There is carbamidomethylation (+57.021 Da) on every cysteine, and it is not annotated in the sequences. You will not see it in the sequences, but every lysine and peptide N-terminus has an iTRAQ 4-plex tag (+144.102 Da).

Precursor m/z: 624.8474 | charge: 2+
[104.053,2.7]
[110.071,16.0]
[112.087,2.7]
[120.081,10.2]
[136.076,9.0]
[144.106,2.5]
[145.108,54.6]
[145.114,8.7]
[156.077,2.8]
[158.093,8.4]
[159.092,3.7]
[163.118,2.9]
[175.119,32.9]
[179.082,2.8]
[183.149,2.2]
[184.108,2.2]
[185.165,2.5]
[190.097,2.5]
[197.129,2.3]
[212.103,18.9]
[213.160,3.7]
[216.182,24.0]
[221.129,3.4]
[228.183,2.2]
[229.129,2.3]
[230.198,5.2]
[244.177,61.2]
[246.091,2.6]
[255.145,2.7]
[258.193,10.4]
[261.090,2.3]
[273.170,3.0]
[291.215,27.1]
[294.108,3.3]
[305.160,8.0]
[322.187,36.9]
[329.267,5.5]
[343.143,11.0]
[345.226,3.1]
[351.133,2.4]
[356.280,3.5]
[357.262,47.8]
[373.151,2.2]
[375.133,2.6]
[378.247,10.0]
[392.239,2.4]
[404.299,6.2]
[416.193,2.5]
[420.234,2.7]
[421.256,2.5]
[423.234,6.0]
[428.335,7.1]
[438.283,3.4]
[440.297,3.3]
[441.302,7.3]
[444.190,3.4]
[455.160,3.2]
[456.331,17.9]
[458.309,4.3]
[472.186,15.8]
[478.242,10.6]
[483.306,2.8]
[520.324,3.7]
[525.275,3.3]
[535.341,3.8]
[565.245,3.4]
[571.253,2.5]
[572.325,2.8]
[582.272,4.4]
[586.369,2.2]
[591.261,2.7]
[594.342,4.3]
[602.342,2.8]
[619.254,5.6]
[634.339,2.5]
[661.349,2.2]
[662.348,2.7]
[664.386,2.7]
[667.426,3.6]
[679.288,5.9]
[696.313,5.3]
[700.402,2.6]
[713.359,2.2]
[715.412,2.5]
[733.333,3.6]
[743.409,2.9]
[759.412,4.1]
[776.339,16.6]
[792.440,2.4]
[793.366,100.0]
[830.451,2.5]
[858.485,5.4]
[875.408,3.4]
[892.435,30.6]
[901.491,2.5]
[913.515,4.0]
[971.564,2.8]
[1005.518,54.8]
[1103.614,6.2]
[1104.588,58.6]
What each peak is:
y6 793.366
b1 244.177
y8 1005.518
intact tag 145.108
b2 357.262
y2 322.187
y1 175.119
y7 892.435
a1 216.182
internal PN 212.103
b3 456.331
y6-NH3 776.339
internal PNME 472.186
internal PNM 343.143
immonium F 120.081
y1-NH3 158.093
y2-NH3 305.160
a3 428.335
y5-NH3 679.288
internal PNMEF 619.254
a2 329.267
y5 696.313
y4 582.272
internal IV 213.160
b5 667.426
y4-NH3 565.245
y7-NH3 875.408
immonium R-NH3 112.087
immonium M 104.053
internal NM 246.091
internal NME 375.133
internal IV-CO 185.165
internal ME 261.090
internal VP 197.129
internal PN-CO 184.108
Proposed peptides: {"VIVPNMEFR": "very high"}
PTMs: only the fixed ones
Chemical formula: C54[13C]3H93N14[15N]O14S
Precursor error: -1.3 ppm
Share of listed intensity explained: 65%
Taxon: Mus musculus
Observed mass: 1247.680 Da
Order not shown by the fragments: M6-E7

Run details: Sample species: Mus musculus. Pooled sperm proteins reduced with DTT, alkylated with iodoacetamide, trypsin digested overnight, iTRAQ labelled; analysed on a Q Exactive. Sample conditions: material: sperm; itraq mix: Cmtm4 knockout and wild type. Proteins were proteolysed with trypsin. Instrument = Q Exactive.